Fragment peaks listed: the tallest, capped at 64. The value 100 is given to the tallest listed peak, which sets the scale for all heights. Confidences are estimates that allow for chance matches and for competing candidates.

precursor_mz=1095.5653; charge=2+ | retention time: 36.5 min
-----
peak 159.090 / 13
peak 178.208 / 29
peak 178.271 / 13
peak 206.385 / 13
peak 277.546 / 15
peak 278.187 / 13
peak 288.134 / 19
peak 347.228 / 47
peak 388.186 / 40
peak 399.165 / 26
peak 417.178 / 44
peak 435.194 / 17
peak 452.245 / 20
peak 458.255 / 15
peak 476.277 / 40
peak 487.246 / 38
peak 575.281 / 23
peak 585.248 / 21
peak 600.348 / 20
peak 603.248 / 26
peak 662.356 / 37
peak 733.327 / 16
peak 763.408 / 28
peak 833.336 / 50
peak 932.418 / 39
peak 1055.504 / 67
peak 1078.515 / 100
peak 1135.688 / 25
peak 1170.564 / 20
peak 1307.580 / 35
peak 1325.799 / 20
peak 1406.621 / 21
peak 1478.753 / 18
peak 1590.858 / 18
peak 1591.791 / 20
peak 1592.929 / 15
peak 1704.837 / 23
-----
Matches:
1) TSQAVIIAVHDPAYSGGATFGK [strong]
Mods: none
Precursor error: +2.0 ppm
Intensity explained: 19%
Bonds covered: 5 of 21
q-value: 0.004
Order not fixed by the main ion series: T1-A4, I6-V9, H10-D11, P12-A18, T19-K22
Peaks accounted for: 388.19 b(4), 452.25 y(4), 487.25 b(5), 1055.50 y(11), 1307.58 y(13)

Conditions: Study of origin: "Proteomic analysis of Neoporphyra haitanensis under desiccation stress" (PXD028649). In terms of species, the sample is from Pyropia haitanensis. Experimental condition: material: thalli; treatment: desiccation to 5% relative water content. Digestion was done with trypsin. Instrument: Orbitrap Fusion Lumos; fragmentation: HCD.